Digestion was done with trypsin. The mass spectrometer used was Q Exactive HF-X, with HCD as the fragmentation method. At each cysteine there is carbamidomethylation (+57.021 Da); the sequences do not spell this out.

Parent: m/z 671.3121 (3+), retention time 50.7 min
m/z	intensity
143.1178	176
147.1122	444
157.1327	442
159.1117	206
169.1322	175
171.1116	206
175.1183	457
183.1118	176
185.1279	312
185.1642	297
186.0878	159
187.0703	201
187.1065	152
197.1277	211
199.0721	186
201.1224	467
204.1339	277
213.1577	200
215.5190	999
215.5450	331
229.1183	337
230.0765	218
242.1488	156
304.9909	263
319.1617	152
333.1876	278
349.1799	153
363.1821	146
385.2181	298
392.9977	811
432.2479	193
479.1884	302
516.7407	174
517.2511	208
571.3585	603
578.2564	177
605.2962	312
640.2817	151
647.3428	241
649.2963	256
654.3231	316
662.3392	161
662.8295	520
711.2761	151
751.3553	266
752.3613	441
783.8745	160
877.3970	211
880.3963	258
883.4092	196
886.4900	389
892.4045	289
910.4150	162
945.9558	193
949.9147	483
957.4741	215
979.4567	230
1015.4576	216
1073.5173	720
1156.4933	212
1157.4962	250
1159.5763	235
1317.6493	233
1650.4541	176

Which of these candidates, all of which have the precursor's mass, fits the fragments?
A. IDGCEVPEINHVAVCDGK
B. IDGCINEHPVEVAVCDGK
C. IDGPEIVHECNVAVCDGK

B
Matched b and y ions per candidate: 10 for A, 12 for B and 9 for C.

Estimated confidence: firm
Annotation: 1073.5173 = y10 | 949.9147 = y17^2+ | 201.1224 = a2 | 147.1122 = y1 | 229.1183 = b2 | 479.1884 = y4 | 892.4045 = y16^2+ | 204.1339 = y2 | 649.2963 = y6 | 877.3970 = y8 | 883.4092 = y16-H2O^2+ | 578.2564 = y5 | 783.8745 = y14^2+ | 187.1065 = y2-NH3 | 319.1617 = y3